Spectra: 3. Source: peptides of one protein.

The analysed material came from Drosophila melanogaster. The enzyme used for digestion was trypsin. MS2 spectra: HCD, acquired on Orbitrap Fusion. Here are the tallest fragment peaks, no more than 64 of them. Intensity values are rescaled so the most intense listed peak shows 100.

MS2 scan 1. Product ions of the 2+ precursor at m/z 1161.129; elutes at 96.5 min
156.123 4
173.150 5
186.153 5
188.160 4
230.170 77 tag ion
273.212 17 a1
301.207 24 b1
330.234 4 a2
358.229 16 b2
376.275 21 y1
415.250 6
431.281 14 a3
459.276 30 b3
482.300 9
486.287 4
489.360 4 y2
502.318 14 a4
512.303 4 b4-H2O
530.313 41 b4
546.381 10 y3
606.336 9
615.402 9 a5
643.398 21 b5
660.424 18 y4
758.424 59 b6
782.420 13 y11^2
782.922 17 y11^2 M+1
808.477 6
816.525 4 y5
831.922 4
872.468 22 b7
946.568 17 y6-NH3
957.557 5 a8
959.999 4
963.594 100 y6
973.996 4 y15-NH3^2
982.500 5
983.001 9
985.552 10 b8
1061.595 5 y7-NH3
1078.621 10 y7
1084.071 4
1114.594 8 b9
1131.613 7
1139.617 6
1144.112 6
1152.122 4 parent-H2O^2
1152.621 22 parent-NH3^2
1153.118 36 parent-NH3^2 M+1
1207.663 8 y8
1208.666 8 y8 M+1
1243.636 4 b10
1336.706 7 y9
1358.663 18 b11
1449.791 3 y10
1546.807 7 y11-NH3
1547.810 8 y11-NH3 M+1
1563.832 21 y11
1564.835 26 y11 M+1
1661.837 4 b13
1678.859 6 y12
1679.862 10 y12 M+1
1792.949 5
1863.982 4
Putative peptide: (tmt)-AGTAIDNIEEDFRNGLK(tmt), 0.99

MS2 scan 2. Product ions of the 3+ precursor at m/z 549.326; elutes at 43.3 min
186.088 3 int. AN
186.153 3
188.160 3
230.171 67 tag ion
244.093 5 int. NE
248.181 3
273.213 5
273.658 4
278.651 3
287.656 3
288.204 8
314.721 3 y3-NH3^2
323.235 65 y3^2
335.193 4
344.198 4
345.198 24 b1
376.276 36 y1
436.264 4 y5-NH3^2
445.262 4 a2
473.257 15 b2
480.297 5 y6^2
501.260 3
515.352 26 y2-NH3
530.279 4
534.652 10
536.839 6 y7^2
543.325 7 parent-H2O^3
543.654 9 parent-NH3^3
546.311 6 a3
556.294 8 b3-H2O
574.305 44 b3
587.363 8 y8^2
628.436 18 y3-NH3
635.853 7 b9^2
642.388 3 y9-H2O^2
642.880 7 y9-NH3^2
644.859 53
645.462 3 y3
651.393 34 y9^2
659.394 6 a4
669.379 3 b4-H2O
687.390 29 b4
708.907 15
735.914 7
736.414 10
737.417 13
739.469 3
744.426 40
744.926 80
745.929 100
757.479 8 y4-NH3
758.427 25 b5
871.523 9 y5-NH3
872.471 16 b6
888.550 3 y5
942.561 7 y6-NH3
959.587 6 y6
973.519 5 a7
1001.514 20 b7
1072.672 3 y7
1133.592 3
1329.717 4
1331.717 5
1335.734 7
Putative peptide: (tmt)-DQTLANELRK(tmt), 0.99

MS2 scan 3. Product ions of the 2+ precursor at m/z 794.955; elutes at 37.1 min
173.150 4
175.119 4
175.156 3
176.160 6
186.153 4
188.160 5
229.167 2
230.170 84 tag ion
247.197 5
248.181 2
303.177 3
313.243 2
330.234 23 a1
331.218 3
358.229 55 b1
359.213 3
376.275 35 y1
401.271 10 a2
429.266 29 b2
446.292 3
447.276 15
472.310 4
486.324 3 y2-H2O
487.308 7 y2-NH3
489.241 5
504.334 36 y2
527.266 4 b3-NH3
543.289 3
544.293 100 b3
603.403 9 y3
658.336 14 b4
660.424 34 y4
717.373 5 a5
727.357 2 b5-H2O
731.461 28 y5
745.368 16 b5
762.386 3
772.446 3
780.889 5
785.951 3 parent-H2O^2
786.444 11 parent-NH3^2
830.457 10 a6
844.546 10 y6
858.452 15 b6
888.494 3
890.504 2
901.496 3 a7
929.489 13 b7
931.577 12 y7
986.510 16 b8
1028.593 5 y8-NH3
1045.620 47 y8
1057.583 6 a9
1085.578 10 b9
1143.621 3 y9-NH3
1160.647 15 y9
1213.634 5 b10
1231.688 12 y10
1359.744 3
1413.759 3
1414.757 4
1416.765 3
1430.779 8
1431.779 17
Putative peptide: (tmt)-QADNSLAGVQK(tmt), 0.99

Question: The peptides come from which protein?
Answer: Alpha-actinin, sarcomeric (Actn, P18091).

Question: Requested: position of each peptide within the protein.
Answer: AGTAIDNIEEDFRNGLK (51-67), QADNSLAGVQK (333-343), DQTLANELRK (647-656).

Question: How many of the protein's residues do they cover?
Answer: The sequence coverage is 38 of 924 residues, equal to 4%.